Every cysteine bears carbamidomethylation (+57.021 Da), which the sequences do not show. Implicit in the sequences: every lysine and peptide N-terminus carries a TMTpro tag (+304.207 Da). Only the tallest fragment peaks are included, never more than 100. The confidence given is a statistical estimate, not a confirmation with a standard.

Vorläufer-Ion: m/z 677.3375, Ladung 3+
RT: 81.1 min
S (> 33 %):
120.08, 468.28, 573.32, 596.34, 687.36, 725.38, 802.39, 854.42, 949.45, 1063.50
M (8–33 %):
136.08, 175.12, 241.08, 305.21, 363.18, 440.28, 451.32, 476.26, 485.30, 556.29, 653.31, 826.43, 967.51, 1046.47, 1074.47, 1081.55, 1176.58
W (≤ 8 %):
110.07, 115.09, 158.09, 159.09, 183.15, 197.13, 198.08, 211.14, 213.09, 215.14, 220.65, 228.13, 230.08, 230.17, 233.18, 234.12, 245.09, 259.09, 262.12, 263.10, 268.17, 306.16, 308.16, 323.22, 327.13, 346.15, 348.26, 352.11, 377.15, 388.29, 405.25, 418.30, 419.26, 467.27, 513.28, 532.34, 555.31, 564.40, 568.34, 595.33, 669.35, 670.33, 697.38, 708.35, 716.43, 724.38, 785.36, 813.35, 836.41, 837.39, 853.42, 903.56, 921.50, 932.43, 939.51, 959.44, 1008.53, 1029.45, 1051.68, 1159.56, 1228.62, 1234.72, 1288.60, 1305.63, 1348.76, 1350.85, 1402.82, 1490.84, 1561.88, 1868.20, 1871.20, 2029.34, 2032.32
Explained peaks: 175.12 = y1 | 306.16 = y2 | 363.18 = y3 | 476.26 = y4 | 573.32 = y5 | 687.36 = y6 | 802.39 = y7 | 949.45 = y8 | 1063.50 = y9 | 1176.58 = y10 | 1305.63 = y11 | 468.28 = b1 | 596.34 = b2 | 725.38 = b3 | 854.42 = b4 | 967.51 = b5 | 1081.55 = b6 | 1228.62 = b7 | 158.09 = y1-NH3 | 346.15 = y3-NH3 | 556.29 = y5-NH3 | 670.33 = y6-NH3 | 785.36 = y7-NH3 | 932.43 = y8-NH3 | 1046.47 = y9-NH3 | 1159.56 = y10-NH3 | 1288.60 = y11-NH3 | 708.35 = b3-NH3 | 836.41 = b4-H2O | 837.39 = b4-NH3 | 440.28 = a1 | 568.34 = a2 | 697.38 = a3 | 826.43 = a4 | 939.51 = a5 | 183.15 = internal-PL-CO | 211.14 = internal-PL | 228.13 = internal-LN | 230.08 = internal-DN | 234.12 = internal-NF-CO | 241.08 = internal-EE-H2O | 259.09 = internal-EE | 262.12 = internal-NF | 263.10 = internal-FD | 268.17 = internal-PLG | 377.15 = internal-NFD | 120.08 = immonium F | 136.08 = immonium Y | 305.21 = cleaved tag
Sequences that fit:
- YQEELNFDNPLGMR: 0.99
Molecular formula: C83[13C]7H137N21[15N]2O28S
Explained intensity: 82%
Taxon: Rattus norvegicus
Measured neutral mass: 2028.991 Da

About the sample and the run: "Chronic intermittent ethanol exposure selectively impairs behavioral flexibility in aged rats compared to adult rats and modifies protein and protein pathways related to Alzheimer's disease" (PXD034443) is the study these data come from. Organism: Rattus norvegicus. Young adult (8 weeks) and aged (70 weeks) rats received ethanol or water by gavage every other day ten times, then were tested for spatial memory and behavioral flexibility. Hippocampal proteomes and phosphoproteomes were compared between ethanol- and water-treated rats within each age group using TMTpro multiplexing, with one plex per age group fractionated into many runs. The peptides result from digestion with trypsin. The measurements were made on Q Exactive HF.